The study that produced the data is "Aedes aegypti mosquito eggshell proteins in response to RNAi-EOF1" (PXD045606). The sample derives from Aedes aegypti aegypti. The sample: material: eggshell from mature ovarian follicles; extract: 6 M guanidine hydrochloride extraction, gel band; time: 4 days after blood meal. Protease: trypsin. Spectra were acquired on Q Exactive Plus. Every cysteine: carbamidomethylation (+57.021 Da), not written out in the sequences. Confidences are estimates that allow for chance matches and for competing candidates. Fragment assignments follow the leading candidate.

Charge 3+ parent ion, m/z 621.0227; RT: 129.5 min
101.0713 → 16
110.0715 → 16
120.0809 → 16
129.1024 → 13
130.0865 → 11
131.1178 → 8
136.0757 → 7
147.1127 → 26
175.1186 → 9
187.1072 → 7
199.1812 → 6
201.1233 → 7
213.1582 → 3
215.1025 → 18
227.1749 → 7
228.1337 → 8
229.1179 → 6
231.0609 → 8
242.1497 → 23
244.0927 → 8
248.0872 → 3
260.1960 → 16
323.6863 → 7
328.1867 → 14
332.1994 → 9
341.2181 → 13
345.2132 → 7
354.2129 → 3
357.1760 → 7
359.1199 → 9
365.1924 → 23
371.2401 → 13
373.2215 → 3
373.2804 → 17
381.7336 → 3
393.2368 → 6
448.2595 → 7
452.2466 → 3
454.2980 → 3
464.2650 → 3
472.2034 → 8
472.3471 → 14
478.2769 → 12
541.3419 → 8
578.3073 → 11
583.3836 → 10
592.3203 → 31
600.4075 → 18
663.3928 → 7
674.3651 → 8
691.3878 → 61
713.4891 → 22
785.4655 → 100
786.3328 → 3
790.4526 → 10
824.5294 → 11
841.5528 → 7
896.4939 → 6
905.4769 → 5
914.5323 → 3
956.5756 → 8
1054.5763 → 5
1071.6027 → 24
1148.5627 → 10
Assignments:
147.1127  y1 +K
260.1960  y2 +L
373.2804  y3 +L
472.3471  y4 +V
600.4075  y5 +Q
713.4891  y6 +L
841.5528  y7 +Q
956.5756  y8 +D
1071.6027  y9 +D
228.1337  b2 +IN
365.1924  b3 +H
478.2769  b4 +I
592.3203  b5 +N
691.3878  b6 +V
790.4526  b7 +V
905.4769  b8 +D
1148.5627  b10 +DQ
129.1024  y1-H2O
130.0865  y1-NH3
583.3836  y5-NH3
824.5294  y7-NH3
1054.5763  y9-NH3
674.3651  b6-NH3
663.3928  a6
199.1812  internal LL-CO
213.1582  internal VL
227.1749  internal LL
231.0609  internal DD
242.1497  internal QL
244.0927  internal DQ
341.2181  internal LQV
357.1760  internal DQL
359.1199  internal DDQ
454.2980  internal LQVL
472.2034  internal DDQL
101.0713  immonium Q
110.0715  immonium H
Leading candidate: INHINVVDDQLQVLLK
P(correct): 99%
Modified residues: none
Formula: C83H141N23O25
Theoretical neutral mass: 1860.0469 Da
Matched intensity: 63%
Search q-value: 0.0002
Probable co-eluting peptide: VDLQPFGIPVR, charge 2, m/z 620.86; its peaks: y1 175.1186, b2 215.1025, b3 328.1867, y3 371.2401, y5 541.3419, y7 785.4655